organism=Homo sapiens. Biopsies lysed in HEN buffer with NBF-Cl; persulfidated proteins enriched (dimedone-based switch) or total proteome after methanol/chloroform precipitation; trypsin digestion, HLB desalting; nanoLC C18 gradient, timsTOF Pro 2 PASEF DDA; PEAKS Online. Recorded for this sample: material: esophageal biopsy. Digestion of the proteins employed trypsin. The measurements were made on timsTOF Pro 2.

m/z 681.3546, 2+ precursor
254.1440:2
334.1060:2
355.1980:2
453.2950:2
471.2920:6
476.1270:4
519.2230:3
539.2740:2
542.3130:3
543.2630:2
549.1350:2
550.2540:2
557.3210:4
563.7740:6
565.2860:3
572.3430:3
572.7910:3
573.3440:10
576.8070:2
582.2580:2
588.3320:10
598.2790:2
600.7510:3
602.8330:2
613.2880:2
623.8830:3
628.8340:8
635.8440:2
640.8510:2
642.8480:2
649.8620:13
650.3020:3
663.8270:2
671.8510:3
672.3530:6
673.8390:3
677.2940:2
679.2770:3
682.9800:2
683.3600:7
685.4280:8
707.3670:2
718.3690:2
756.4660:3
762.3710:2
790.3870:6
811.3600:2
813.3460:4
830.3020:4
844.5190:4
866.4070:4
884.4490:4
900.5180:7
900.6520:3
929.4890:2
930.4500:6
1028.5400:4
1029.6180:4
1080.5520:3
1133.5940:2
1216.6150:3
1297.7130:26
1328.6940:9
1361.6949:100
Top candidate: GEM(ox)KGSAITGPVAK (confident)
Mods: oxidation on M3; Chemical formula: C57H100N16O20S; Calculated mass: 1360.7021 Da; Error: -5.4 ppm; Share of listed intensity explained: 19%; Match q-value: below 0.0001; Organism: Homo sapiens; Neutral mass: 1360.695 Da; Order not fixed by the main ion series: G1-E2, G10-V12, A13-K14
Fragment annotation:
b3: 334.1060
y5: 471.2920
b5: 519.2230
y6: 572.3430
b12++: 572.7910
y12++: 588.3320
precursor-H2O++: 672.3530
b7: 677.2940
y7: 685.4280
y8: 756.4660
b8: 790.3870
b10-CH4SO: 884.4490
y10: 900.5180
b10-H2O: 930.4500